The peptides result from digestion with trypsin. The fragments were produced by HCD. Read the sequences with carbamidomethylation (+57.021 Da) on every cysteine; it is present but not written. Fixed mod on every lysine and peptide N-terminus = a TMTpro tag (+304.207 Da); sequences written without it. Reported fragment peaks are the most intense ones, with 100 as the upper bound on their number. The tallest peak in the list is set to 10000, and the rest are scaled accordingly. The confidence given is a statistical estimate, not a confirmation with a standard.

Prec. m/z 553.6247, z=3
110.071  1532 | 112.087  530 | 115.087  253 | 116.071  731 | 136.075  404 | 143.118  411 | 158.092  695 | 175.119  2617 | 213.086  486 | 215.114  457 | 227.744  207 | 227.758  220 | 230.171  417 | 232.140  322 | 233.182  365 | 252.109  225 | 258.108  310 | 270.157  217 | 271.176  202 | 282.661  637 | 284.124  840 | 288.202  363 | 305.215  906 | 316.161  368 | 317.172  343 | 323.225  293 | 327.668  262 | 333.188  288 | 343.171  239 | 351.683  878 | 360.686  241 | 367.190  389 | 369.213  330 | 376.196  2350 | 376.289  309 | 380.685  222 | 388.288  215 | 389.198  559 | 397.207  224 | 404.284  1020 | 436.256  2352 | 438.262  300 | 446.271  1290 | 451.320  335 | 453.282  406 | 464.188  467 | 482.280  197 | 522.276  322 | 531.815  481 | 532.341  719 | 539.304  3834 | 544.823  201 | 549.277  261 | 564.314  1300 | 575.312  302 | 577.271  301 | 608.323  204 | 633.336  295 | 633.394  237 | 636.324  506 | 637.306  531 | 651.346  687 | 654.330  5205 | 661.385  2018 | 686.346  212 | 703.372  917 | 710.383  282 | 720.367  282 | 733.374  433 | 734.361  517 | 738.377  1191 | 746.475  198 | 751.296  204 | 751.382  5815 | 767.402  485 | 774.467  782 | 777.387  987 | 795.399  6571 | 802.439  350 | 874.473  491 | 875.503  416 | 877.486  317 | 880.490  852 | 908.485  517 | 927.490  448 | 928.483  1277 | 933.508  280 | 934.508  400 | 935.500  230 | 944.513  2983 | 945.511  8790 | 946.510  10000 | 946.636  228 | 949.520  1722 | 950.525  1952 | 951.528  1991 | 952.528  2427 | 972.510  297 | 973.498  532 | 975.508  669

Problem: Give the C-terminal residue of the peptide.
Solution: That is arginine (R).

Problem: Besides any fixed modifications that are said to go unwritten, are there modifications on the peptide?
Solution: Yes. To report: deamidation on N8.

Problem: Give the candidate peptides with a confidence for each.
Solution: MQSSGIPN[Deamidated]GGHIR (prob. 99%)

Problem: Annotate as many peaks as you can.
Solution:
y_1	175.119
y_2	288.202
y_4	482.280
y_5	539.304
y_5^2	270.157
y_6	654.330
y_6^2	327.668
y_7	751.382
y_7^2	376.196
b_1	436.256
b_2	564.314
b_3	651.346
b_4	738.377
b_5	795.399
b_6	908.485
y_1-NH3	158.092
y_2-NH3	271.176
y_5-NH3	522.276
y_6-NH3	637.306
y_7-NH3	734.361
b_3-H2O	633.336
b_4-H2O	720.367
b_5-H2O	777.387
a_4	710.383
a_5	767.402
a_6	880.490
internal GGH	252.109
internal PN[Deamidated]GGH	464.188
internal PN[Deamidated]GGHI	577.271
H immonium	110.071
R-NH3 immonium	112.087
cleaved tag	305.215

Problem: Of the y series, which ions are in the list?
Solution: y1, y2, y4, y5, y6 and y7.

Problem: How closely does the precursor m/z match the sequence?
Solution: Theoretical m/z 553.6250; mass error -0.5 ppm.

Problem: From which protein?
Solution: E3 ubiquitin-protein ligase UBR4 (UBR4, Q5T4S7), residues 2741 to 2753.

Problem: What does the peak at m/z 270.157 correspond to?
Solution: m/z 270.157 represents y_5^2, namely the last 5 residues (GGHIR), charge 2+.